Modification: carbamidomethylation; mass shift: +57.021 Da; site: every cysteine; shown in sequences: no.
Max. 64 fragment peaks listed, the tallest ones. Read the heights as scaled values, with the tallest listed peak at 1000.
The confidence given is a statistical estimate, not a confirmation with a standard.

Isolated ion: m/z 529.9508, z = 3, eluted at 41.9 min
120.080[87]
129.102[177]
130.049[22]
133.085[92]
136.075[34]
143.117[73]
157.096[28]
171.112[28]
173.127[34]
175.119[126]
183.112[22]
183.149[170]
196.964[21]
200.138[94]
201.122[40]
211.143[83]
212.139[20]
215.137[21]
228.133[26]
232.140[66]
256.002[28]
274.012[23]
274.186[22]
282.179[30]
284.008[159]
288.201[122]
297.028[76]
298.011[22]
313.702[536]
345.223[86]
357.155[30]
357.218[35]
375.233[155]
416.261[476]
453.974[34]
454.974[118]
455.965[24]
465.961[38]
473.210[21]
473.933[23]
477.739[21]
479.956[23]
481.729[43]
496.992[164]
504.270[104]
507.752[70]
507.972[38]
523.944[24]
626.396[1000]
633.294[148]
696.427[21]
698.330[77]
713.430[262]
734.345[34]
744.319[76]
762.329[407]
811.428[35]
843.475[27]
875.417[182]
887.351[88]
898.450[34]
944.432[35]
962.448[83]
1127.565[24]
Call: KM[Oxidation]EVEELSPLALGR
Reliability: 99%
Chemical formula: C68H118N18O23S | Monoisotopic mass: 1586.8338 Da | Precursor error: -2.0 ppm | Intensity explained: 66% | Backbone bonds with an ion: 8 of 13 | Protein match: M-phase inducer phosphatase 2 (CDC25B, P30305) | Residues: 242-255 | Residues the ladder does not order: K1-E5, P9-L10
Fragment annotation:
ion	m/z
y1	175.12
y2	232.14
y3	345.22
y4	416.26
y6	626.40
y6++	313.70
y7	713.43
y7++	357.22
b5	633.29
b6	762.33
b7	875.42
b8	962.45
b8++	481.73
b2-CH4SO	212.14
b6-CH4SO	698.33
b6-H2O	744.32
b8-CH4SO	898.45
b8-H2O	944.43
b8-NH3++	473.21
parent-H2O+++	523.94
internal LG-CO	143.12
internal LG	171.11
internal LS-CO	173.13
internal LS-H2O	183.11
internal PL-CO	183.15
internal LS	201.12
internal PL	211.14
internal PLA	282.18

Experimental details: The sample is from Homo sapiens. Protein cleavage by trypsin. Ions fragmented via HCD.